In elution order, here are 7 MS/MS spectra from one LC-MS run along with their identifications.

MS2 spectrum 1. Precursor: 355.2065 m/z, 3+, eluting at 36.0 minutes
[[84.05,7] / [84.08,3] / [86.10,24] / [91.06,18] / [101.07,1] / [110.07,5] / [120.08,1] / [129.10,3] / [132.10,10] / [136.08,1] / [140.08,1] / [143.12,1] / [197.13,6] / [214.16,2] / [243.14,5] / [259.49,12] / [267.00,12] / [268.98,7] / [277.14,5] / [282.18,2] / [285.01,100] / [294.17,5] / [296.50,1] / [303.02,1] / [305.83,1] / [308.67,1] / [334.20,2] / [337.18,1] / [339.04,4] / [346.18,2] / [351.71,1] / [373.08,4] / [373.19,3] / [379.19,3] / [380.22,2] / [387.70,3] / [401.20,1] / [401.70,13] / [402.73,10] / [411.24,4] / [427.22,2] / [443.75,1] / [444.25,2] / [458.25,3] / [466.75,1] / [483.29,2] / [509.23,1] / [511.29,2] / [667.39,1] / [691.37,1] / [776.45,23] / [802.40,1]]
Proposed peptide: HRPKDGLQL
Conf.: 98%
PTMs: none
Molecular formula: C46H78N16O13
Intensity explained: 26%
Cleavages seen: 4 of 8
Protein: Pentatricopeptide repeat-containing protein 1, mitochondrial (PTCD1, O75127)
Measured neutral mass: 1062.598 Da
Fragment matches:
[[84.05,7] immonium Q-NH3 / [84.08,3] immonium K-NH3 / [86.10,24] immonium L/I / [91.06,18] n/a / [101.07,1] immonium Q / [110.07,5] immonium H / [120.08,1] n/a / [129.10,3] n/a / [132.10,10] y1 / [136.08,1] n/a / [140.08,1] n/a / [143.12,1] n/a / [197.13,6] n/a / [214.16,2] n/a / [243.14,5] y2-NH3 / [259.49,12] n/a / [267.00,12] n/a / [268.98,7] n/a / [277.14,5] b2-NH3 / [282.18,2] n/a / [285.01,100] n/a / [294.17,5] b2 / [296.50,1] n/a / [303.02,1] n/a / [305.83,1] n/a / [308.67,1] b5-H2O²⁺ / [334.20,2] n/a / [337.18,1] b6-H2O²⁺ / [339.04,4] n/a / [346.18,2] b6²⁺ / [351.71,1] n/a / [373.08,4] n/a / [373.19,3] n/a / [379.19,3] n/a / [380.22,2] n/a / [387.70,3] n/a / [401.20,1] n/a / [401.70,13] n/a / [402.73,10] b7²⁺ / [411.24,4] n/a / [427.22,2] n/a / [443.75,1] n/a / [444.25,2] n/a / [458.25,3] b8-NH3²⁺ / [466.75,1] b8²⁺ / [483.29,2] n/a / [509.23,1] n/a / [511.29,2] int(PKDGL) / [667.39,1] n/a / [691.37,1] b6 / [776.45,23] n/a / [802.40,1] n/a]

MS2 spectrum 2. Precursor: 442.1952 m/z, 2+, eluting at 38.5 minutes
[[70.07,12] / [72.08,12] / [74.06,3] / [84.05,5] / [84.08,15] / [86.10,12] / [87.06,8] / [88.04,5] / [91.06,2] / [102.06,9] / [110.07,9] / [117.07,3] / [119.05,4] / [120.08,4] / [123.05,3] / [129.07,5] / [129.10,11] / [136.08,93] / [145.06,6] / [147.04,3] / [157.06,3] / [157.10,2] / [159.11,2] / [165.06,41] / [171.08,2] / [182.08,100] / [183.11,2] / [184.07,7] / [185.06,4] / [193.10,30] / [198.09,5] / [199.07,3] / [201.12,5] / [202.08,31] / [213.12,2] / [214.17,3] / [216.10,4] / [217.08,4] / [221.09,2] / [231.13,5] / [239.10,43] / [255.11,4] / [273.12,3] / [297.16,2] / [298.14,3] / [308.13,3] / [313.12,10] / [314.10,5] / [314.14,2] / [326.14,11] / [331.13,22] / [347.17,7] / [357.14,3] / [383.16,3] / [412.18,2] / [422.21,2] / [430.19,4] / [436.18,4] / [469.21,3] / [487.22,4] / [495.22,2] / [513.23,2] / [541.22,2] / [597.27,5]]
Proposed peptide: NSEVGASGY
Conf.: 99%
PTMs: none
Molecular formula: C36H54N10O16
Intensity explained: 68%
Cleavages seen: 7 of 8
Protein: ATP-dependent RNA helicase A (DHX9, Q08211)
Measured neutral mass: 882.376 Da
Fragment matches:
[[70.07,12] n/a / [72.08,12] immonium V / [74.06,3] n/a / [84.05,5] immonium E-H2O / [84.08,15] n/a / [86.10,12] n/a / [87.06,8] a1 / [88.04,5] n/a / [91.06,2] n/a / [102.06,9] immonium E / [110.07,9] n/a / [117.07,3] int(SG-CO) / [119.05,4] n/a / [120.08,4] n/a / [123.05,3] n/a / [129.07,5] int(GA) / [129.10,11] int(VG-CO) / [136.08,93] immonium Y / [145.06,6] int(SG) / [147.04,3] n/a / [157.06,3] n/a / [157.10,2] int(VG) / [159.11,2] n/a / [165.06,41] n/a / [171.08,2] n/a / [182.08,100] y1 / [183.11,2] n/a / [184.07,7] b2-H2O / [185.06,4] b2-NH3 / [193.10,30] n/a / [198.09,5] int(GAS-H2O) / [199.07,3] int(SE-H2O) / [201.12,5] n/a / [202.08,31] b2 / [213.12,2] n/a / [214.17,3] n/a / [216.10,4] int(GAS) / [217.08,4] int(SE) / [221.09,2] y2-H2O / [231.13,5] n/a / [239.10,43] y2 / [255.11,4] n/a / [273.12,3] int(GASG) / [297.16,2] n/a / [298.14,3] n/a / [308.13,3] y3-H2O / [313.12,10] b3-H2O / [314.10,5] b3-NH3 / [314.14,2] n/a / [326.14,11] y3 / [331.13,22] b3 / [347.17,7] n/a / [357.14,3] n/a / [383.16,3] n/a / [412.18,2] b4-H2O / [422.21,2] n/a / [430.19,4] b4 / [436.18,4] y5-H2O / [469.21,3] b5-H2O / [487.22,4] b5 / [495.22,2] n/a / [513.23,2] n/a / [541.22,2] b6-NH3 / [597.27,5] n/a]

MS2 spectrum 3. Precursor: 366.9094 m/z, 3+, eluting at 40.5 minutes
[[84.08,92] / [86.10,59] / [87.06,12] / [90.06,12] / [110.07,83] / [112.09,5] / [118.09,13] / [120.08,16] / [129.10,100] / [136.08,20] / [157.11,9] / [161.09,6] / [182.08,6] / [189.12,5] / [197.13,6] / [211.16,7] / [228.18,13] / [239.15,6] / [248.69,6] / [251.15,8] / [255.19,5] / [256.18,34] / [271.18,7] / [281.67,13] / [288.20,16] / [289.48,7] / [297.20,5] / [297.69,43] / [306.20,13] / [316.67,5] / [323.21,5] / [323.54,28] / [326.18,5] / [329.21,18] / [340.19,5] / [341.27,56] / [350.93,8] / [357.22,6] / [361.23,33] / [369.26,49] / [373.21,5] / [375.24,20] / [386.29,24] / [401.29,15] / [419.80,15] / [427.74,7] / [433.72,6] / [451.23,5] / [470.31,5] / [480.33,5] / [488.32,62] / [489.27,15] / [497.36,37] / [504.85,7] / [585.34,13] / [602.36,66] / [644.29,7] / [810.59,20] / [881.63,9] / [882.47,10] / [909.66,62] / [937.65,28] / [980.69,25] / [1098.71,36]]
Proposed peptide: RVIKNSIRL
Conf.: 99%
PTMs: none
Molecular formula: C48H91N17O12
Intensity explained: 51%
Cleavages seen: 6 of 8
Protein: Poly(A) polymerase gamma (PAPOLG, Q9BWT3)
Measured neutral mass: 1097.706 Da
Fragment matches:
[[84.08,92] immonium K-NH3 / [86.10,59] immonium L/I / [87.06,12] immonium N / [90.06,12] n/a / [110.07,83] n/a / [112.09,5] immonium R-NH3 / [118.09,13] n/a / [120.08,16] n/a / [129.10,100] n/a / [136.08,20] n/a / [157.11,9] n/a / [161.09,6] n/a / [182.08,6] n/a / [189.12,5] n/a / [197.13,6] n/a / [211.16,7] n/a / [228.18,13] a2 / [239.15,6] b2-NH3 / [248.69,6] n/a / [251.15,8] n/a / [255.19,5] n/a / [256.18,34] b2 / [271.18,7] y2-NH3 / [281.67,13] n/a / [288.20,16] y2 / [289.48,7] n/a / [297.20,5] b5-H2O²⁺ / [297.69,43] b5-NH3²⁺ / [306.20,13] b5²⁺ / [316.67,5] n/a / [323.21,5] n/a / [323.54,28] n/a / [326.18,5] n/a / [329.21,18] n/a / [340.19,5] n/a / [341.27,56] a3 / [350.93,8] n/a / [357.22,6] y6-NH3²⁺ / [361.23,33] precursor-NH3³⁺ / [369.26,49] b3 / [373.21,5] n/a / [375.24,20] n/a / [386.29,24] n/a / [401.29,15] y3 / [419.80,15] n/a / [427.74,7] n/a / [433.72,6] n/a / [451.23,5] n/a / [470.31,5] y4-H2O / [480.33,5] b4-NH3 / [488.32,62] y4 / [489.27,15] n/a / [497.36,37] b4 / [504.85,7] n/a / [585.34,13] y5-NH3 / [602.36,66] y5 / [644.29,7] n/a / [810.59,20] n/a / [881.63,9] n/a / [882.47,10] n/a / [909.66,62] n/a / [937.65,28] n/a / [980.69,25] n/a / [1098.71,36] precursor]

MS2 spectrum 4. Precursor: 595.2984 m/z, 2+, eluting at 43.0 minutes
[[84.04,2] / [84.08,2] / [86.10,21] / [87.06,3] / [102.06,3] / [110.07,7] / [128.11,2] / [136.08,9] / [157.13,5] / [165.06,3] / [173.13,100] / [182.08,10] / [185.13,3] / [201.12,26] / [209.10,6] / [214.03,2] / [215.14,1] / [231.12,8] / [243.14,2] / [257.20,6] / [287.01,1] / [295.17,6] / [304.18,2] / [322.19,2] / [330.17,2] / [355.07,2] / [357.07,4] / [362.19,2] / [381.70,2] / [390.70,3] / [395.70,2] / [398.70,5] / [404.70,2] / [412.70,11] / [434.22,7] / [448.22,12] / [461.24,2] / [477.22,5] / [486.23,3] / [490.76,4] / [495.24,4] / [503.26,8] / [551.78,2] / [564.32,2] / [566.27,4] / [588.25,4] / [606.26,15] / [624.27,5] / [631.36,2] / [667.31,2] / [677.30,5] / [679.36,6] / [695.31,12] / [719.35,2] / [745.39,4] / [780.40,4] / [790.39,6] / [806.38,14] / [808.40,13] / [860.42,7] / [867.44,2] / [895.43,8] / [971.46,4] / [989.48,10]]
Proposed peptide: SLEDNKHALY
Conf.: 99%
PTMs: none
Molecular formula: C52H80N14O18
Intensity explained: 67%
Cleavages seen: 9 of 9
Protein: Transformation/transcription domain-associated protein (TRRAP, Q9Y4A5)
Measured neutral mass: 1188.582 Da
Fragment matches:
[[84.04,2] immonium E-H2O / [84.08,2] immonium K-NH3 / [86.10,21] immonium L/I / [87.06,3] immonium N / [102.06,3] immonium E / [110.07,7] immonium H / [128.11,2] n/a / [136.08,9] immonium Y / [157.13,5] int(AL-CO) / [165.06,3] n/a / [173.13,100] a2 / [182.08,10] y1 / [185.13,3] int(AL) / [201.12,26] b2 / [209.10,6] int(HA) / [214.03,2] n/a / [215.14,1] n/a / [231.12,8] n/a / [243.14,2] n/a / [257.20,6] n/a / [287.01,1] n/a / [295.17,6] y2 / [304.18,2] n/a / [322.19,2] int(HAL) / [330.17,2] b3 / [355.07,2] n/a / [357.07,4] n/a / [362.19,2] n/a / [381.70,2] n/a / [390.70,3] n/a / [395.70,2] n/a / [398.70,5] n/a / [404.70,2] n/a / [412.70,11] b7²⁺ / [434.22,7] n/a / [448.22,12] b8²⁺ / [461.24,2] n/a / [477.22,5] n/a / [486.23,3] y8-H2O²⁺ / [490.76,4] n/a / [495.24,4] y8²⁺ / [503.26,8] y4 / [551.78,2] y9²⁺ / [564.32,2] n/a / [566.27,4] n/a / [588.25,4] n/a / [606.26,15] n/a / [624.27,5] n/a / [631.36,2] y5 / [667.31,2] n/a / [677.30,5] n/a / [679.36,6] n/a / [695.31,12] n/a / [719.35,2] n/a / [745.39,4] y6 / [780.40,4] n/a / [790.39,6] n/a / [806.38,14] b7-H2O / [808.40,13] n/a / [860.42,7] y7 / [867.44,2] a8 / [895.43,8] b8 / [971.46,4] y8-H2O / [989.48,10] y8]

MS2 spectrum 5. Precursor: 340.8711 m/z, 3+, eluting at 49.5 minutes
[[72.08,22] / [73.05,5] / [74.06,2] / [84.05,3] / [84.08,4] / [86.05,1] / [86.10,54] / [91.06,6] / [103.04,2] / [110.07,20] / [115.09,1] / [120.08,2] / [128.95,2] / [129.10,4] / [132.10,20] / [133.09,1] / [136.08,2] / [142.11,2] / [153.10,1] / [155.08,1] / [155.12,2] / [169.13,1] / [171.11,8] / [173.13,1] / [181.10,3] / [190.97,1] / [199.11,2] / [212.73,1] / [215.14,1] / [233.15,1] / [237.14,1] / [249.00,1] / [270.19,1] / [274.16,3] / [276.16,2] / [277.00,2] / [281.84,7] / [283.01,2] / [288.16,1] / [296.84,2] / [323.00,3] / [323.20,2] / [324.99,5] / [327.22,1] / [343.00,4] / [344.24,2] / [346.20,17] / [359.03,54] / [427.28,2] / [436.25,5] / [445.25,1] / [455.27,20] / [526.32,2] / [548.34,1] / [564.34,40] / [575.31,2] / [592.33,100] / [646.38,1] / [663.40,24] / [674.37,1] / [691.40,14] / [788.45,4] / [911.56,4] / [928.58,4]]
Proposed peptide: RLGQHVPTL
Conf.: 99%
PTMs: none
Molecular formula: C45H77N15O12
Intensity explained: 73%
Cleavages seen: 7 of 8
Measured neutral mass: 1019.591 Da
Fragment matches:
[[72.08,22] immonium V / [73.05,5] n/a / [74.06,2] immonium T / [84.05,3] immonium Q-NH3 / [84.08,4] n/a / [86.05,1] n/a / [86.10,54] immonium L/I / [91.06,6] n/a / [103.04,2] n/a / [110.07,20] immonium H / [115.09,1] n/a / [120.08,2] n/a / [128.95,2] n/a / [129.10,4] n/a / [132.10,20] y1 / [133.09,1] n/a / [136.08,2] n/a / [142.11,2] n/a / [153.10,1] n/a / [155.08,1] n/a / [155.12,2] n/a / [169.13,1] n/a / [171.11,8] int(LG) / [173.13,1] n/a / [181.10,3] int(PT-H2O) / [190.97,1] n/a / [199.11,2] int(PT) / [212.73,1] n/a / [215.14,1] y2-H2O / [233.15,1] y2 / [237.14,1] int(HV) / [249.00,1] n/a / [270.19,1] b2 / [274.16,3] n/a / [276.16,2] n/a / [277.00,2] n/a / [281.84,7] n/a / [283.01,2] n/a / [288.16,1] b5-NH3²⁺ / [296.84,2] n/a / [323.00,3] n/a / [323.20,2] n/a / [324.99,5] n/a / [327.22,1] b3 / [343.00,4] n/a / [344.24,2] n/a / [346.20,17] b6²⁺ / [359.03,54] n/a / [427.28,2] a4 / [436.25,5] b8-H2O²⁺ / [445.25,1] b8²⁺ / [455.27,20] b4 / [526.32,2] n/a / [548.34,1] n/a / [564.34,40] a5 / [575.31,2] b5-NH3 / [592.33,100] b5 / [646.38,1] n/a / [663.40,24] a6 / [674.37,1] b6-NH3 / [691.40,14] b6 / [788.45,4] b7 / [911.56,4] n/a / [928.58,4] n/a]

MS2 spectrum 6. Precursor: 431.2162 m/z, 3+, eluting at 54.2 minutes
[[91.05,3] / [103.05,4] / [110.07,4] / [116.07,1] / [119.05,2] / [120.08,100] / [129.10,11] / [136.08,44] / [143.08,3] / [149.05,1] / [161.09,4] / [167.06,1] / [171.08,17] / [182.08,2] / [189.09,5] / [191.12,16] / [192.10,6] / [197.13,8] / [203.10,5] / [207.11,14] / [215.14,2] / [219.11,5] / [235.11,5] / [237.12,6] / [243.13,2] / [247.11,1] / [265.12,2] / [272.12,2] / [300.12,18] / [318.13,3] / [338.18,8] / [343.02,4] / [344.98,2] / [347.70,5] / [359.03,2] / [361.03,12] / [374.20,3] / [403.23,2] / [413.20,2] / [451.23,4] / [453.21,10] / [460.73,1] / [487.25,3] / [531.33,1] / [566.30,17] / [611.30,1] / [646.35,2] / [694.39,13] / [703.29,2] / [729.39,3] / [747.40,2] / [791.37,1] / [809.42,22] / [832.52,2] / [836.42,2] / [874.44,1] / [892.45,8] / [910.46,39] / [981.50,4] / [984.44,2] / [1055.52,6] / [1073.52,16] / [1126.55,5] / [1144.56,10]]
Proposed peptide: FAYTDKIDRY
Conf.: 99%
PTMs: none
Molecular formula: C60H86N14O18
Intensity explained: 66%
Cleavages seen: 9 of 9
Protein: Tetraspanin-4 (TSPAN4, O14817)
Measured neutral mass: 1290.627 Da
Fragment matches:
[[91.05,3] n/a / [103.05,4] n/a / [110.07,4] n/a / [116.07,1] n/a / [119.05,2] n/a / [120.08,100] immonium F / [129.10,11] n/a / [136.08,44] immonium Y / [143.08,3] n/a / [149.05,1] n/a / [161.09,4] n/a / [167.06,1] n/a / [171.08,17] n/a / [182.08,2] y1 / [189.09,5] n/a / [191.12,16] a2 / [192.10,6] n/a / [197.13,8] n/a / [203.10,5] n/a / [207.11,14] int(AY-CO) / [215.14,2] n/a / [219.11,5] b2 / [235.11,5] int(AY) / [237.12,6] int(YT-CO) / [243.13,2] n/a / [247.11,1] int(YT-H2O) / [265.12,2] int(YT) / [272.12,2] n/a / [300.12,18] n/a / [318.13,3] n/a / [338.18,8] y2 / [343.02,4] n/a / [344.98,2] n/a / [347.70,5] y5²⁺ / [359.03,2] n/a / [361.03,12] n/a / [374.20,3] n/a / [403.23,2] n/a / [413.20,2] n/a / [451.23,4] n/a / [453.21,10] y3 / [460.73,1] n/a / [487.25,3] n/a / [531.33,1] n/a / [566.30,17] y4 / [611.30,1] n/a / [646.35,2] n/a / [694.39,13] y5 / [703.29,2] n/a / [729.39,3] n/a / [747.40,2] n/a / [791.37,1] n/a / [809.42,22] y6 / [832.52,2] n/a / [836.42,2] n/a / [874.44,1] n/a / [892.45,8] y7-H2O / [910.46,39] y7 / [981.50,4] n/a / [984.44,2] n/a / [1055.52,6] y8-H2O / [1073.52,16] n/a / [1126.55,5] y9-H2O / [1144.56,10] y9]

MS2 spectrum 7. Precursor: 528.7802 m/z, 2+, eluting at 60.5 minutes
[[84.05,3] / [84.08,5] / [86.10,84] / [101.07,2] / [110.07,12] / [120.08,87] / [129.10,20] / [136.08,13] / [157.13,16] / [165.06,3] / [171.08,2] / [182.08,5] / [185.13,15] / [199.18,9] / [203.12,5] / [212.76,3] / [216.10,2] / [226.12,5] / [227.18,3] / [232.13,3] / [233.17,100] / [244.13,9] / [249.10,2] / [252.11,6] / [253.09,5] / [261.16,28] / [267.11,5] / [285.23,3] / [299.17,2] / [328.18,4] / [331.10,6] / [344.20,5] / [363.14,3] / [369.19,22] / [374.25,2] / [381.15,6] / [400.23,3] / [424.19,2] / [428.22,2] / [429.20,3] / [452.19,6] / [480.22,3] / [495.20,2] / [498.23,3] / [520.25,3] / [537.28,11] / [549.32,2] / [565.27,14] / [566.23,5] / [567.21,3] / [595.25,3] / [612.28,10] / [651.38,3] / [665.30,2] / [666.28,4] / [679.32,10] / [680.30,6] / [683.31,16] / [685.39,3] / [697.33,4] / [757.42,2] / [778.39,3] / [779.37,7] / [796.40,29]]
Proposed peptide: FILANEHNV
Conf.: 99%
PTMs: none
Molecular formula: C48H73N13O14
Intensity explained: 74%
Cleavages seen: 6 of 8
Protein: Importin-5 (IPO5, O00410)
Measured neutral mass: 1055.546 Da
Fragment matches:
[[84.05,3] immonium E-H2O / [84.08,5] n/a / [86.10,84] immonium L/I / [101.07,2] n/a / [110.07,12] immonium H / [120.08,87] immonium F / [129.10,20] n/a / [136.08,13] n/a / [157.13,16] int(LA-CO) / [165.06,3] n/a / [171.08,2] n/a / [182.08,5] n/a / [185.13,15] int(LA) / [199.18,9] int(IL-CO) / [203.12,5] n/a / [212.76,3] n/a / [216.10,2] n/a / [226.12,5] n/a / [227.18,3] int(IL) / [232.13,3] y2 / [233.17,100] a2 / [244.13,9] n/a / [249.10,2] int(EH-H2O) / [252.11,6] int(HN) / [253.09,5] n/a / [261.16,28] b2 / [267.11,5] int(EH) / [285.23,3] n/a / [299.17,2] int(LAN) / [328.18,4] n/a / [331.10,6] n/a / [344.20,5] n/a / [363.14,3] int(NEH-H2O) / [369.19,22] y3 / [374.25,2] b3 / [381.15,6] int(NEH) / [400.23,3] n/a / [424.19,2] n/a / [428.22,2] int(LANE) / [429.20,3] n/a / [452.19,6] int(ANEH) / [480.22,3] y4-H2O / [495.20,2] int(NEHN) / [498.23,3] y4 / [520.25,3] n/a / [537.28,11] n/a / [549.32,2] n/a / [565.27,14] n/a / [566.23,5] n/a / [567.21,3] n/a / [595.25,3] y5-NH3 / [612.28,10] y5 / [651.38,3] n/a / [665.30,2] y6-H2O / [666.28,4] y6-NH3 / [679.32,10] n/a / [680.30,6] n/a / [683.31,16] y6 / [685.39,3] n/a / [697.33,4] n/a / [757.42,2] n/a / [778.39,3] n/a / [779.37,7] y7-NH3 / [796.40,29] y7]

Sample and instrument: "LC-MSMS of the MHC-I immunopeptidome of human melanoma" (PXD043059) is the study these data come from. Sample organism: Homo sapiens. Tissue or cell lysis in CHAPS buffer, MHC I immunoprecipitation with W6/32 antibody beads, acid elution, C18 stage-tip peptide isolation; nanoLC-MS/MS on Orbitrap (Q Exactive HF / HF-X), positive mode, data-dependent acquisition. Take into account that no protease digestion was applied to these peptides.